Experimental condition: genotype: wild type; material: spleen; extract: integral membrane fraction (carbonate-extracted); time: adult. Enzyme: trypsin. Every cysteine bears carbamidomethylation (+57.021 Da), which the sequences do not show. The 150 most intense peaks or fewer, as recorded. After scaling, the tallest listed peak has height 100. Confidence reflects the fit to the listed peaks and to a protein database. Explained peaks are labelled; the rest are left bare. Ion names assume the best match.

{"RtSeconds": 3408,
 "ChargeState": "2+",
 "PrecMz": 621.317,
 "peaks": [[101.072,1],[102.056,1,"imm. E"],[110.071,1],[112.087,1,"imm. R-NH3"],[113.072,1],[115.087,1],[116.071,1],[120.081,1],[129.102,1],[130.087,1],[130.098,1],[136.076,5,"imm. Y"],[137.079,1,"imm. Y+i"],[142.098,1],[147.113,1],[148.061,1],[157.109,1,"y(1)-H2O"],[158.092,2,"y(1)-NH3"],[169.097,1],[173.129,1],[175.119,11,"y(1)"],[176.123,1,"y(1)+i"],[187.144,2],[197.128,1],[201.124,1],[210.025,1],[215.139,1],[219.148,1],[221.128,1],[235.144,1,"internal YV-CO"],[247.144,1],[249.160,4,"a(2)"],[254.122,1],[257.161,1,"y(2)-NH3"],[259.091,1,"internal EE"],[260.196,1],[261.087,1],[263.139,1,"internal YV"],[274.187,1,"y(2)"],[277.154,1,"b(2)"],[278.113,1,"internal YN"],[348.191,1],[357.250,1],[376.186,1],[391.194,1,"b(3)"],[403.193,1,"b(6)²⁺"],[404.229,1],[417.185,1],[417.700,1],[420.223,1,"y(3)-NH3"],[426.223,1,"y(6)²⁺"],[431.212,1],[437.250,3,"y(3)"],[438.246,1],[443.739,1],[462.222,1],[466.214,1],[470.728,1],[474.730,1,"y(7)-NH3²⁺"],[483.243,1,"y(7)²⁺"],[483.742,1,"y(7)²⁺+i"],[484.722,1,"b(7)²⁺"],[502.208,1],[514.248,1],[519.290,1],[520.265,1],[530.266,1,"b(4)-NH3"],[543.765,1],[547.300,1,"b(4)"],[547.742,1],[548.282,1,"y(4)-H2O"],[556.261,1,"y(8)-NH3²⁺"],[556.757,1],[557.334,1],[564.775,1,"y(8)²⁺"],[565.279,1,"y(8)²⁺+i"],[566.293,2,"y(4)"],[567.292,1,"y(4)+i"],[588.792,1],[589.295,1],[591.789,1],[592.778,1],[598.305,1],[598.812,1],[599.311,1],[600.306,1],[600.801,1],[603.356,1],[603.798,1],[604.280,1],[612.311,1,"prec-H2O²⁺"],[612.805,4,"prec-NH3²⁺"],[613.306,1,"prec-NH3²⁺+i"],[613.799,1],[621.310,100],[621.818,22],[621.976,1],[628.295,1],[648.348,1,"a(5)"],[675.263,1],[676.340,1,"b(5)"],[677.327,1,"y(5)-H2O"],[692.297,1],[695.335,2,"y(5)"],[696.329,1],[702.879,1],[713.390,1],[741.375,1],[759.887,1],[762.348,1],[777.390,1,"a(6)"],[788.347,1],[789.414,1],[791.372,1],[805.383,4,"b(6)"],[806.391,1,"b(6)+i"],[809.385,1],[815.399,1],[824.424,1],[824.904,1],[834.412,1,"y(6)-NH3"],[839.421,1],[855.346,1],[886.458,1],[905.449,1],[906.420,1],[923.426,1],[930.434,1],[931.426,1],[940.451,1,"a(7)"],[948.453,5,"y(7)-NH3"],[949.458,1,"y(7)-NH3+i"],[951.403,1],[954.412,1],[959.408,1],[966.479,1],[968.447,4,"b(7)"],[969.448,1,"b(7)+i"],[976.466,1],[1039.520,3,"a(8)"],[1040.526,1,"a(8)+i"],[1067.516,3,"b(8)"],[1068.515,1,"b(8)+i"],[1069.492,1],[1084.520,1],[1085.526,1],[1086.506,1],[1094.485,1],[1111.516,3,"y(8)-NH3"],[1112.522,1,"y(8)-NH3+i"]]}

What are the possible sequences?
- IYNREEYVR, probability 0.99

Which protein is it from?
H-2 class II histocompatibility antigen, A-D beta chain (H2-Ab1, P01921), residues 58 to 66 (shared; other genes: 7).

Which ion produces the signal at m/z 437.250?
m/z 437.250 is labelled y(3), which refers to the last 3 residues (YVR), charge 1+.